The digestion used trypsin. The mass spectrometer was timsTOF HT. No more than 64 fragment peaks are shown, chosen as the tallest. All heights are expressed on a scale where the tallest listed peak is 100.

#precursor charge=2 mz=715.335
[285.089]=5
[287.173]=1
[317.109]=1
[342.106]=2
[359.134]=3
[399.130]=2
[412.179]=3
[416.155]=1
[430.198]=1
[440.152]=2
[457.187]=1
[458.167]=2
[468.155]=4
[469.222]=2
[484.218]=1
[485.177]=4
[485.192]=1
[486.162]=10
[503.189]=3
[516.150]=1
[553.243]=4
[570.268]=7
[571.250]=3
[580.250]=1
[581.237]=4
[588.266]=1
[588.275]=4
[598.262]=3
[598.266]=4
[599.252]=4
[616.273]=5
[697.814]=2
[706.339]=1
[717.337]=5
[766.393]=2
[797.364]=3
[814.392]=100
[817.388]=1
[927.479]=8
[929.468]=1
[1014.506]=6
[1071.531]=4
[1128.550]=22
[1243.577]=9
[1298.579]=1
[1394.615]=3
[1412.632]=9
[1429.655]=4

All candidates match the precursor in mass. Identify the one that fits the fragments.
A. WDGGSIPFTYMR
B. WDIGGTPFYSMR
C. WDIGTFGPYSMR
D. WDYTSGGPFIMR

Choice A (WDGGSIPFTYMR).

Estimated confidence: firm
Annotation:
* 317.109 = int DGGS
* 359.134 = b3
* 416.155 = b4
* 469.222 = y3
* 485.177 = b5-18
* 503.189 = b5
* 553.243 = y4-17
* 570.268 = y4
* 588.275 = a6
* 598.262 = b6-18
* 616.273 = b6
* 717.337 = y5
* 797.364 = y6-17
* 814.392 = y6
* 927.479 = y7
* 1014.506 = y8
* 1071.531 = y9
* 1128.550 = y10
* 1243.577 = y11
* 1429.655 = precursor